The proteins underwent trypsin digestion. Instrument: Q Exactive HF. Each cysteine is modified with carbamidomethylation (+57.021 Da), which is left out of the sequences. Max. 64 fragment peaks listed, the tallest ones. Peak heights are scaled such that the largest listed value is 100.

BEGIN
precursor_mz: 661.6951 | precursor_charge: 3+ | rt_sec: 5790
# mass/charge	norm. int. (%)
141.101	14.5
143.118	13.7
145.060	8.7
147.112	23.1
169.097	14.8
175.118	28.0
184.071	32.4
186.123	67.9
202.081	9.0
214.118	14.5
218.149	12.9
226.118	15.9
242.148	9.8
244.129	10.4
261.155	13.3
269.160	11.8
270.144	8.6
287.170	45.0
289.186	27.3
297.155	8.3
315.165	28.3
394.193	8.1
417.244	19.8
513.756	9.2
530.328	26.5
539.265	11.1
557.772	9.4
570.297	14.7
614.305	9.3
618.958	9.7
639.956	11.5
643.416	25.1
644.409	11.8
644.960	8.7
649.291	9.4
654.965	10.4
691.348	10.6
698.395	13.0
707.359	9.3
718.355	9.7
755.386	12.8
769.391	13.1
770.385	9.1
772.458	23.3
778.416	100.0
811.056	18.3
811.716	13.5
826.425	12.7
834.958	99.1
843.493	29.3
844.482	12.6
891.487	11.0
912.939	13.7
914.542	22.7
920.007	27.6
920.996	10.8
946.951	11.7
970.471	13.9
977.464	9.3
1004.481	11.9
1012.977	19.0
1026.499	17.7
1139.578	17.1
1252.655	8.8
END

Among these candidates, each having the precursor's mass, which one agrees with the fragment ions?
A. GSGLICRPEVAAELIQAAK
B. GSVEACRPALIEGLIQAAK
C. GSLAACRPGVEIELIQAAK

Option A, GSGLICRPEVAAELIQAAK.

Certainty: high
Matched peaks:
145.06 → b2
147.11 → y1
184.07 → b3-H2O
202.08 → b3
218.15 → y2
242.15 → int. IQ
287.17 → a4
289.19 → y3
297.16 → b4-H2O
315.17 → b4
417.24 → y4
530.33 → y5
643.42 → y6
698.40 → y13(2+)
772.46 → y7
778.42 → y14(2+)
834.96 → y15(2+)
843.49 → y8
891.49 → y16(2+)
920.01 → y17(2+)
970.47 → b9